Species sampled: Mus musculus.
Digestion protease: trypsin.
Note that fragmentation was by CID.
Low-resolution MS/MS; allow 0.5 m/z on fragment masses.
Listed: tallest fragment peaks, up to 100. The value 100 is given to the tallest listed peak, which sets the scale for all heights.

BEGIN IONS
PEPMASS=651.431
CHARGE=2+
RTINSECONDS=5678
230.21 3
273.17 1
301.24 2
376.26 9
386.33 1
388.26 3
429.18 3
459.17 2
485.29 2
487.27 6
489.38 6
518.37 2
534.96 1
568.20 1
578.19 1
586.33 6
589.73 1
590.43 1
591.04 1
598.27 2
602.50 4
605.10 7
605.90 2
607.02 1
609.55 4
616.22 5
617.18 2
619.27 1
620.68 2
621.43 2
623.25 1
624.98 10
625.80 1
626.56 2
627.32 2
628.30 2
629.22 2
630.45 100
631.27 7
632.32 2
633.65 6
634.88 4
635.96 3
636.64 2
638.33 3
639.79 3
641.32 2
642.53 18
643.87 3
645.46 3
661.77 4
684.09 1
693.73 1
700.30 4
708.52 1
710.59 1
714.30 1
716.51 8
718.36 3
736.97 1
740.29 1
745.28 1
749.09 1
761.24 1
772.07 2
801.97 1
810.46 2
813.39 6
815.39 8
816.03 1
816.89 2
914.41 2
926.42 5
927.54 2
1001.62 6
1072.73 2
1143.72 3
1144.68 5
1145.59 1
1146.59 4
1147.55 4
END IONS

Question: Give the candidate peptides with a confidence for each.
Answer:
1) [TMT6plex]-ASVVNLLK[TMT6plex] - 99%

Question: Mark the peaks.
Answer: 376.26 = y1, 388.26 = b2, 487.27 = b3, 489.38 = y2, 586.33 = b4, 602.50 = y3, 642.53 = p-H2O^2+, 700.30 = b5, 716.51 = y4, 813.39 = b6, 815.39 = y5, 926.42 = b7, 927.54 = b7 iso1, 1001.62 = y7